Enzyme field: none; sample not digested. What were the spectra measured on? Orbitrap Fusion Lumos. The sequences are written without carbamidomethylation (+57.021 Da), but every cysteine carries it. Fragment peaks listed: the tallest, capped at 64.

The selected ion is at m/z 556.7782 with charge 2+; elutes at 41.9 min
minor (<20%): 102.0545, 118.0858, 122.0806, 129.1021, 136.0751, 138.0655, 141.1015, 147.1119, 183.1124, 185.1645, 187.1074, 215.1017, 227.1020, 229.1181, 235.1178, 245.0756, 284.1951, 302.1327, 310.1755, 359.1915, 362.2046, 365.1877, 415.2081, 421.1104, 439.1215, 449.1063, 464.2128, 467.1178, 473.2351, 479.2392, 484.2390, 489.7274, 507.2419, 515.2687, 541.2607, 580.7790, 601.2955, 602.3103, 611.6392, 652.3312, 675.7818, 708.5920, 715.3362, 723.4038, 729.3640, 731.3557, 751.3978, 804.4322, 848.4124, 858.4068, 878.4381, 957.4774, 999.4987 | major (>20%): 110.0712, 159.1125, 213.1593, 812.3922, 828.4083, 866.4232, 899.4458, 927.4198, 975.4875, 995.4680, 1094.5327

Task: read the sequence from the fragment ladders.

The 2+ precursor at m/z 556.7782 corresponds to a neutral mass of 1111.542 Da.

y series read C-terminus first; origin at water plus a proton (19.018):
y1 118.0858: +99.0680 = V
y? 878.4381: +760.3523 = an unread stretch
y? 975.4875: +97.0494 = P
Whole peptide (MH+) minus the last y ion: 137.06 = H

b ladder, starting at 1.007 for a proton, read from the N-terminus:
b2 235.1178: +234.1105 = perhaps A + Y, or F + S, or H + P (order unknown)
b? 652.3312: +417.2134 = an unread stretch
b? 751.3978: +99.0666 = V
b? 866.4232: +115.0254 = D
b? 995.4680: +129.0448 = E
What is left from the last b ion to MH+ less water: 99.07 = V

Combined: HP[gap 417.2134]VDEV. These steps give only the mass of each gap.

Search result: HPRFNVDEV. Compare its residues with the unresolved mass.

RFN accounts for the 417.2134 gap (calc. 417.212).
Peptide mass: 1111.541 Da (calculated).

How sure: confident, 99%
Interpreted peaks: 118.0858 y(1), 878.4381 y(7), 975.4875 y(8), 235.1178 b(2), 652.3312 b(5), 751.3978 b(6), 866.4232 b(7), 995.4680 b(8), 229.1181 y(2)-H2O, 957.4774 y(8)-H2O, 479.2392 y(8)-H2O^2, 848.4124 b(7)-H2O, 489.7274 b(8)-NH3^2, 723.4038 a(6), 515.2687 internal PRFN, 729.3640 internal PRFNVD, 102.0545 immonium E, 110.0712 immonium H
Apparently also in the isolation window: SVDPNQYYK (2+), giving 147.1119 y(1), 187.1074 b(2), 302.1327 b(3), 310.1755 y(2), 473.2351 y(3), 601.2955 y(4), 715.3362 y(5), 812.3922 y(6), 927.4198 y(7)